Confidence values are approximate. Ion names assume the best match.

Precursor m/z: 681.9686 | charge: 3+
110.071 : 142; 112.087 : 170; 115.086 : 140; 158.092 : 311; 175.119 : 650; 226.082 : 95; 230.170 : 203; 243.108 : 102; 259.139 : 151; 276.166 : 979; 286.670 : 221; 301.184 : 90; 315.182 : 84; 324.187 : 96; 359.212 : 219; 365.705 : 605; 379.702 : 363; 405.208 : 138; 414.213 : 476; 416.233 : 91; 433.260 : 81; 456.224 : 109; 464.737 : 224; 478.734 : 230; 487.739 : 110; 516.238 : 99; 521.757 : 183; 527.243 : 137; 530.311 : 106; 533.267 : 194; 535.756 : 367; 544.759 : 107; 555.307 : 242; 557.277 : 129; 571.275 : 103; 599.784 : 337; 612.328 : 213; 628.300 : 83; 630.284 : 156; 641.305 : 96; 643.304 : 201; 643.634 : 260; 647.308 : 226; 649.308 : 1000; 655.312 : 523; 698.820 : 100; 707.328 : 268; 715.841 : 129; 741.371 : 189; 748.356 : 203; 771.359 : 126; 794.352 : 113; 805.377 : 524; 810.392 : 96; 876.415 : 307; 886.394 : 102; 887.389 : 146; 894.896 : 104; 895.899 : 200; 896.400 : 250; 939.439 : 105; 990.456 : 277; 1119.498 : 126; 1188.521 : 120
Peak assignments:
y1: 175.12
y2: 276.17
y3: 405.21
y4: 533.27
y5: 647.31
y6: 748.36
y7: 805.38
y8: 876.42
y9: 990.46
y10: 1119.50
b1: 359.21
b2: 416.23
b3++: 286.67
b4++: 315.18
b5++: 379.70
y1-NH3: 158.09
y2-NH3: 259.14
y4-NH3: 516.24
y5-NH3: 630.28
y11-H3PO4: 1188.52
y15-H3PO4++: 794.35
b3-NH3: 555.31
b4-NH3: 612.33
b5-NH3: 741.37
b6-H3PO4++: 414.21
b7-H3PO4++: 478.73
b8-H3PO4++: 535.76
b9-H3PO4++: 571.28
b10-H3PO4++: 599.78
b12-H3PO4++: 707.33
b13-H3PO4++: 771.36
precursor-H3PO4+++: 649.31
internal-NQ: 243.11
imm R-NH3: 112.09
intact tag: 230.17
Proposed sequence: (+229.16)-EGRGES(+79.97)ENAGTNQETR, probability 99%
Modified residues: a TMT 6/10/11-plex tag on the N-terminus and phosphorylation on S6
Elemental formula: C73[13C]4H128N26[15N]O36P
Error: -0.9 ppm
Intensity explained: 67%
Cleavages seen: 15 of 15
Protein's organism: Homo sapiens

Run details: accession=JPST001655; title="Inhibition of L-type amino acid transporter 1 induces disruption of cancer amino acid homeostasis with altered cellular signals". Species sampled: Homo sapiens. The proteins were cleaved with trypsin. Run on Q Exactive.